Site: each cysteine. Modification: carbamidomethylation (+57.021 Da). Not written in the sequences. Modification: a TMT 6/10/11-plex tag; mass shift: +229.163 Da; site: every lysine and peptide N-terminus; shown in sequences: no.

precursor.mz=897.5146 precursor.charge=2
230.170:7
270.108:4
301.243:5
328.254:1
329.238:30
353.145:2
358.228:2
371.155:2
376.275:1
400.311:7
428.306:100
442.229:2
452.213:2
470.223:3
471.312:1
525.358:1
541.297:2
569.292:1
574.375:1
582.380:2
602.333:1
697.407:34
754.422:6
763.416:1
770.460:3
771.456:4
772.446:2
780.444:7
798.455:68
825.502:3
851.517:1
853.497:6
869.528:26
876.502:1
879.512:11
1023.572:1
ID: QIYELFPSGPGK (very likely, 90%)
Protein match: Sulfite reductase (tusE, A0A6P1ZFL0)
Location: 79-90
Stretches of unproven order: Y3-E4, P7-G11
Assignments: 376.275 -> y1, 771.456 -> y6, 358.228 -> b1, 471.312 -> b2, 763.416 -> b4, 876.502 -> b5, 1023.572 -> b6, 754.422 -> y6-NH3, 230.170 -> cleaved tag

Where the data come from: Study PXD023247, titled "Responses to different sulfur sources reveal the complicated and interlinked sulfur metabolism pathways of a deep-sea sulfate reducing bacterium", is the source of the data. Biological source: Oceanidesulfovibrio marinus. Protease for the digest: trypsin. Instrument: Q Exactive Plus; fragmentation: HCD.